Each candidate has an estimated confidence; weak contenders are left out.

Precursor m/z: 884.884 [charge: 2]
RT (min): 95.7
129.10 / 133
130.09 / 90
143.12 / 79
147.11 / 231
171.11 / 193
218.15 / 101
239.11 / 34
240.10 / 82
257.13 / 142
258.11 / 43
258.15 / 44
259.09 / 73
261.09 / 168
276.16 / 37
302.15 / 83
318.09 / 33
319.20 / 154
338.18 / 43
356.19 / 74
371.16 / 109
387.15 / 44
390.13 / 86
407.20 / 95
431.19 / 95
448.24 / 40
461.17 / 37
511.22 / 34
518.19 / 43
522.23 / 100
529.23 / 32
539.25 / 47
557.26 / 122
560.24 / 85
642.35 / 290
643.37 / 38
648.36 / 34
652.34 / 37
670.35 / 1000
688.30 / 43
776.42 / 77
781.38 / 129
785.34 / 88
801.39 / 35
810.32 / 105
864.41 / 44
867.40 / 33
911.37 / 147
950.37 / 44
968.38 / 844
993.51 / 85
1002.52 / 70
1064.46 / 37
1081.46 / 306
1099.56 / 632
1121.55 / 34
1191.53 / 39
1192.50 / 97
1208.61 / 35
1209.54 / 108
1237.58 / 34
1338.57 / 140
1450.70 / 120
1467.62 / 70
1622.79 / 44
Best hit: VAMEEQLGTC(cam)QDMEK, probability 99%
PTMs: carbamidomethylation on C10
Molecular formula: C70H117N19O28S3
Explained intensity: 50%
Bonds covered: 12 of 14
Source protein: Adenomatous polyposis coli protein (APC, P25054)
Location: 198-212
Identified fragments:
* 968.38 = y8
* 1081.46 = y9
* 147.11 = y1
* 171.11 = b2
* 261.09 = internal ME
* 911.37 = y7
* 1338.57 = y11
* 129.10 = y1-18
* 1209.54 = y10
* 810.32 = y6
* 522.23 = y4
* 1192.50 = y10-17
* 407.20 = y3
* 431.19 = b4
* 130.09 = y1-17
* 390.13 = internal MEE
* 560.24 = b5
* 302.15 = b3
* 240.10 = internal EQ-18
* 143.12 = a2
* 259.09 = internal EE
* 1467.62 = y12
* 387.15 = internal EEQ
* 950.37 = y8-18
* 258.15 = y2-18
* 518.19 = internal MEEQ
* 258.11 = internal EQ
* 688.30 = b6
* 1191.53 = y10-18
* 276.16 = y2
* 1064.46 = y9-17
* 461.17 = internal AMEE
* 801.39 = b7

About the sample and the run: The sample was taken from Homo sapiens. Recorded for this sample: strain: HEK293T; material: cells; method: Q Exactive, data-dependent MS/MS. The proteins underwent trypsin digestion. Fragmentation mode: HCD.